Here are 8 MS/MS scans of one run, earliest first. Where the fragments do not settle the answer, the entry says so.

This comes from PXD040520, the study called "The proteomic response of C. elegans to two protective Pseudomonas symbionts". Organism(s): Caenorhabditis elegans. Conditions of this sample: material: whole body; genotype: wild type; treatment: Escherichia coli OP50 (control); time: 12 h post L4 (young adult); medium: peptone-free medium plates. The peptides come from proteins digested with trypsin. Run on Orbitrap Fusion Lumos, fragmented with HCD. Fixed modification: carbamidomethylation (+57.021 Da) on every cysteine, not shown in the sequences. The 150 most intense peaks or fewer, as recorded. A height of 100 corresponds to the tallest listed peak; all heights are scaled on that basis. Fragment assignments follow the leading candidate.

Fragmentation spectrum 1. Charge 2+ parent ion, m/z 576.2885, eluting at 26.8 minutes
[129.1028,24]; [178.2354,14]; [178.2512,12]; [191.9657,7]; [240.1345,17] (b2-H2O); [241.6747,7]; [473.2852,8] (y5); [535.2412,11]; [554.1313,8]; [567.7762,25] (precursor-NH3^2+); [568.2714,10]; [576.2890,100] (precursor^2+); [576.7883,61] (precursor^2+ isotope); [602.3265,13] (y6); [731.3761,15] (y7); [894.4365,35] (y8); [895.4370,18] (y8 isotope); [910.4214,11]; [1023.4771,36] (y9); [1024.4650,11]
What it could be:
1. KEYEEGGIAR (almost certain, 99%)
From protein: Actin-related protein 2 (arx-2, P53489)
Species: Caenorhabditis elegans
Residues the ladder does not order: G6-R10

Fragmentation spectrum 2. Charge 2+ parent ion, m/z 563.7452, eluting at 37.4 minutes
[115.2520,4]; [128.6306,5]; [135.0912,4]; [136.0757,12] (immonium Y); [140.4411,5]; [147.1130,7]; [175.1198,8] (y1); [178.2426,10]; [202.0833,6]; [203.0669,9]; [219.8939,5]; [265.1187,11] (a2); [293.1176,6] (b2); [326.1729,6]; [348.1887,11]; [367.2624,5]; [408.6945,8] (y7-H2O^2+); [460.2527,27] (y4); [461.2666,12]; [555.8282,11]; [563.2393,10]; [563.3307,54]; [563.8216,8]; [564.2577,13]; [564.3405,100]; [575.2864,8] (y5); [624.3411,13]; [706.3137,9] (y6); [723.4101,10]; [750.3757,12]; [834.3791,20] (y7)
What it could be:
1. YEQMDPSTR (almost certain, 99%)
From protein: Calcium-transporting ATPase (mca-2, O76833)
Species: Caenorhabditis elegans
Residues the ladder does not order: Y1-E2, P6-T8

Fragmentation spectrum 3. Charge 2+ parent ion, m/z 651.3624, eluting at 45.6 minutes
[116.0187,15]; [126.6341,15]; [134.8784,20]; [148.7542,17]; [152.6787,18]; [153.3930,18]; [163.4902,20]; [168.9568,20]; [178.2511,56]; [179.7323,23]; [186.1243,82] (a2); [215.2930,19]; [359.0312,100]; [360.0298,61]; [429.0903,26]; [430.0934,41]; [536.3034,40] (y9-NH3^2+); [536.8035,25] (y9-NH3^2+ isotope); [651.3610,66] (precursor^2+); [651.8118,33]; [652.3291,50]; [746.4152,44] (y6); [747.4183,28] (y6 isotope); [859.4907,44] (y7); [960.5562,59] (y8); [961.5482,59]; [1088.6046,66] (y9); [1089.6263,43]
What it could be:
1. NVQTISNEIKR (highly likely, 90%)
From protein: ATP synthase F(0) complex subunit B1, mitochondrial (asb-1, Q20053)
Species: Caenorhabditis elegans
Residues the ladder does not order: N1-V2, S6-R11

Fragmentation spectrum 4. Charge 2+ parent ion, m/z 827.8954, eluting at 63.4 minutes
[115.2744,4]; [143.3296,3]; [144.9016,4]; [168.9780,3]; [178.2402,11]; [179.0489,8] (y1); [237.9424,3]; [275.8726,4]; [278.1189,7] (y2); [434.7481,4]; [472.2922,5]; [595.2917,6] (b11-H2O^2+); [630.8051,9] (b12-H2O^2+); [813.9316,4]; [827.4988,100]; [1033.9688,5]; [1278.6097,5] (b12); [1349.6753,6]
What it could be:
1. RPSFSSQTSQTAVVC (about even, 60%)
2. something unlisted (about even, 40%)

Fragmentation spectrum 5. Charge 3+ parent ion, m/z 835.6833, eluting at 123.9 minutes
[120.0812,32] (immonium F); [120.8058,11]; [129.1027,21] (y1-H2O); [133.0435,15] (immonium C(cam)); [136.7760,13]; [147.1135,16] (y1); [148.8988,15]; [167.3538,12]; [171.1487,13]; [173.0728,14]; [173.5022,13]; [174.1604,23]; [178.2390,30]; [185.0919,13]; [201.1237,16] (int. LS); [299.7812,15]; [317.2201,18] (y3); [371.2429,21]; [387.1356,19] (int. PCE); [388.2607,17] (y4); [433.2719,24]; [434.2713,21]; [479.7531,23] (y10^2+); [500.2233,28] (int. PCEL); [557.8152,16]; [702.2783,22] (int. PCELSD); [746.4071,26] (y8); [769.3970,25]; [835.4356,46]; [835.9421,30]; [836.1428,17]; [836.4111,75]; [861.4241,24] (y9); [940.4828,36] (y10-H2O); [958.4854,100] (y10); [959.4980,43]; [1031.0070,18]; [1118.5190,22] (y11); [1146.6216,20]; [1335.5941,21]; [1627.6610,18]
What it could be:
1. SSFPCELSDFGCCPDGETAALGK (highly likely, 90%)
From protein: Papilin (mig-6, O76840)
Species: Caenorhabditis elegans
Residues the ladder does not order: S1-C12, G16-A19, L21-G22

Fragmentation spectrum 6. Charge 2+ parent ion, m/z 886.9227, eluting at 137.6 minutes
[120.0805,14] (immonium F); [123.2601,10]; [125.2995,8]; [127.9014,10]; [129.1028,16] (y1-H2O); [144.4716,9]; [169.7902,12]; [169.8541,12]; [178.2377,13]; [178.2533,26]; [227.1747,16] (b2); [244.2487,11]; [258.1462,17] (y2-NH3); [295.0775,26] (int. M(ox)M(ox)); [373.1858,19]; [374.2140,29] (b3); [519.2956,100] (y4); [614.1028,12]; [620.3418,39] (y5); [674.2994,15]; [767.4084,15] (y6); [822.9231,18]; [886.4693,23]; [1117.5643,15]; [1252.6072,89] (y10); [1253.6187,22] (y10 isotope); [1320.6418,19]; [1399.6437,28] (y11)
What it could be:
1. LLM(ox)M(ox)PDSWFTPFQK (highly likely, 90%)
From protein: ATP synthase F(0) complex subunit B2, mitochondrial (asb-2, Q19126)
Species: Caenorhabditis elegans
Residues the ladder does not order: P5-W8, P11-K14

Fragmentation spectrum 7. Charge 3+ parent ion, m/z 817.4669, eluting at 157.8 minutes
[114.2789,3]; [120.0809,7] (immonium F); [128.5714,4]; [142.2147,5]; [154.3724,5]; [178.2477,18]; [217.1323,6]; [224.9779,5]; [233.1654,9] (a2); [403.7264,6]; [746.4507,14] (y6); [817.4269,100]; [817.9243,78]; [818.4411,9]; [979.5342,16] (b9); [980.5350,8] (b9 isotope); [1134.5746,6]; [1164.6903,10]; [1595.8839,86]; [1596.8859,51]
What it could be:
1. LFSGPVHQLPPISFIAPLFIEK (about even, 60%)
2. something unlisted (about even, 40%)

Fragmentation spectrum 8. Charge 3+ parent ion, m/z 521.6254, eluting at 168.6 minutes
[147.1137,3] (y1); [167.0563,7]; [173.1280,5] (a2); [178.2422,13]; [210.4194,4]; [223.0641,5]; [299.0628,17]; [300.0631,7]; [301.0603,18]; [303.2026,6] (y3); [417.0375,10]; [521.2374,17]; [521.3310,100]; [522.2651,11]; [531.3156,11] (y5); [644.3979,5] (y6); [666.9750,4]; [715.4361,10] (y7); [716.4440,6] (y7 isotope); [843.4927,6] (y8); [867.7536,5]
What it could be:
1. VTFMGLAQALLDGVK (highly likely, 90%)
Residues the ladder does not order: V1-A7, L11-D12, G13-V14